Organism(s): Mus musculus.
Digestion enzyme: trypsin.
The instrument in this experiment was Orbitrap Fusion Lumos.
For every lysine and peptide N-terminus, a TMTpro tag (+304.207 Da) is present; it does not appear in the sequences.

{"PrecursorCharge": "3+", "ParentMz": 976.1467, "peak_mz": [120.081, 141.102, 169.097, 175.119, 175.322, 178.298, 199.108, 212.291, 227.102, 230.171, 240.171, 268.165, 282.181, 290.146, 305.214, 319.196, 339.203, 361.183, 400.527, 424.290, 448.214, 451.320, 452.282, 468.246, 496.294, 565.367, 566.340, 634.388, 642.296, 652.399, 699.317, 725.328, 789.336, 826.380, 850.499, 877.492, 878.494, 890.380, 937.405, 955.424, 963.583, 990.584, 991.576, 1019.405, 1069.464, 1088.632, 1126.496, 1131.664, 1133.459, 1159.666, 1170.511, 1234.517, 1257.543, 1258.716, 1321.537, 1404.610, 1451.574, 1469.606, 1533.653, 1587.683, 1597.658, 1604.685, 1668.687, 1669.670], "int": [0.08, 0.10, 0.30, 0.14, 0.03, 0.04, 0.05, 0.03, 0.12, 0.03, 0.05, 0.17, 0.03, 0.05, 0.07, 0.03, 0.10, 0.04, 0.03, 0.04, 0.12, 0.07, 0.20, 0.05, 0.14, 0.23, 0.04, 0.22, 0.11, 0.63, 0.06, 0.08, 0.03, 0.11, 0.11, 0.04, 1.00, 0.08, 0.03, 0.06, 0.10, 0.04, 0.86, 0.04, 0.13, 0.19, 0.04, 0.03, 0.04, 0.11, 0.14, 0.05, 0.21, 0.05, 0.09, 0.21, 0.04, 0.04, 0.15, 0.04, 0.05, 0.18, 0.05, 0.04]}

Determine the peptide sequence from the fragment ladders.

Precursor: m/z 976.1467; charge: 3+; neutral mass: 2925.418 Da.

y ions: C-terminus first, starting mass water plus a proton (19.018):
y1 175.119: +156.101 = R
y2 290.146: +115.027 = D
y3 361.183: +71.037 = A
y4 448.214: +87.031 = S
y6 642.296: +194.082 = a gap, perhaps G + H
y7 789.336: +147.040 = M(+15.99)
y8 890.380: +101.044 = T
y10 1133.459: +243.079 = a gap, perhaps D + Q, or E + N
y11 1234.517: +101.058 = T
y12 1321.537: +87.020 = S
y14 1597.658: +276.121 = a gap, perhaps E + F
y15 1668.687: +71.029 = A
Delta mass, final y ion to intact peptide (MH+): 1257.74 = residues left unassigned

b series from the N-terminal end, starting value H+ (1.007):
b1 452.282: +451.275 = F with the terminal +304.21
b2 565.367: +113.085 = L/I
b3 652.399: +87.032 = S
b5 878.494: +226.095 = a gap, perhaps E + P
b6 991.576: +113.082 = L/I
b7 1088.632: +97.056 = P
b8 1159.666: +71.034 = A

Between the cleavages of b 1159.666 and y 1668.687, by the precursor mass: 99.08 = V

From these steps alone: FLS<226.095>LPAVA<276.121>ST<243.079>TM(+15.99)<194.082>SADR. L = Leu or Ile.

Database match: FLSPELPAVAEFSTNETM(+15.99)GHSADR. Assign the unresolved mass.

Gap 226.095 -> PE (226.095)
Gap 276.121 -> EF (276.111)
Gap 243.079 -> NE (243.086)
Gap 194.082 -> GH (194.080)
Total: 2925.414 Da calculated, 2925.418 Da from the precursor.

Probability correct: 99%
Peak annotations: 878.494 is b(5) | 991.576 is b(6) | 652.399 is b(3) | 169.097 is int. PA | 565.367 is b(2) | 634.388 is b(3)-H2O | 1257.543 is y(12)-CH4SO | 1404.610 is y(13)-CH4SO | 452.282 is b(1) | 1088.632 is b(7) | 1604.685 is y(15)-CH4SO | 268.165 is int. PAV | 1533.653 is y(14)-CH4SO | 175.119 is y(1) | 1170.511 is y(11)-CH4SO | 1069.464 is y(10)-CH4SO | 448.214 is y(4) | 227.102 is int. PE | 642.296 is y(6) | 1159.666 is b(8) | 826.380 is y(8)-CH4SO | 850.499 is a(5) | 963.583 is a(6) | 141.102 is int. PA-CO | 339.203 is int. PAVA | 1321.537 is y(12) | 890.380 is y(8) | 725.328 is y(7)-CH4SO | 120.081 is imm F | 305.214 is tag ion | 955.424 is y(9)-CH4SO | 468.246 is int. PAVAE | 290.146 is y(2) | 1668.687 is y(15) | 199.108 is int. PE-CO | 1234.517 is y(11) | 1597.658 is y(14) | 424.290 is a(1) | 1133.459 is y(10) | 1451.574 is y(13)-NH3 | 361.183 is y(3) | 282.181 is int. LPA | 789.336 is y(7)